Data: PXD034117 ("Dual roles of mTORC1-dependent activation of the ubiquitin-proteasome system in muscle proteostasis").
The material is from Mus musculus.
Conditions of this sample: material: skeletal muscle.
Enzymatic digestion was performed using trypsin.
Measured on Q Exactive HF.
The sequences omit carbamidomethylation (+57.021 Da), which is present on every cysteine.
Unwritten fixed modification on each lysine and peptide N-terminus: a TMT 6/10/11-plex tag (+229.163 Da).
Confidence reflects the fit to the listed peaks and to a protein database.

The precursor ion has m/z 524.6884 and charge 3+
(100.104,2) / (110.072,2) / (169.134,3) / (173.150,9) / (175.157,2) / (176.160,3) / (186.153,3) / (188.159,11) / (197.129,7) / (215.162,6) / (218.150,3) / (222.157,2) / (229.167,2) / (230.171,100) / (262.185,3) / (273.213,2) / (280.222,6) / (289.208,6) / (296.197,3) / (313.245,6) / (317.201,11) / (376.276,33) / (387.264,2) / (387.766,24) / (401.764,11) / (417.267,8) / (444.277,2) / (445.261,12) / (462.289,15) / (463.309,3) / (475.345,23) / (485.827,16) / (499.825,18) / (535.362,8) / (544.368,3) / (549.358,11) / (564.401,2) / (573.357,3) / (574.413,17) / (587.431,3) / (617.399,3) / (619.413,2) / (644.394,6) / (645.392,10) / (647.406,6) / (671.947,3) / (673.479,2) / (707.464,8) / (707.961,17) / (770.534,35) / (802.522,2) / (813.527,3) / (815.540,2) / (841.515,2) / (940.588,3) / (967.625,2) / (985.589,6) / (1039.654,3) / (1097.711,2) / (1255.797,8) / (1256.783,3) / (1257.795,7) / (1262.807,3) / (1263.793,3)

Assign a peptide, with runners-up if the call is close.
SQKPVVVK
Posterior probability: 99%

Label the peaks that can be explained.
mz,ion
230.171,cleaved tag
770.534,y5
376.276,y1
475.345,y2
499.825,b5 2+
574.413,y3
445.261,b2
317.201,b1
401.764,b3 2+
549.358,b6 2+
417.267,a2
289.208,a1
296.197,int PVV
564.401,y6 2+
802.522,b3
673.479,y4
1097.711,b6

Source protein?
Large ribosomal subunit protein eL28 (Rpl28, P41105), residues 120 to 127.

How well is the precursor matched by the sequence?
Referenced to the computed m/z of 524.6866, the error is +3.5 ppm.

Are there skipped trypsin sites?
None present.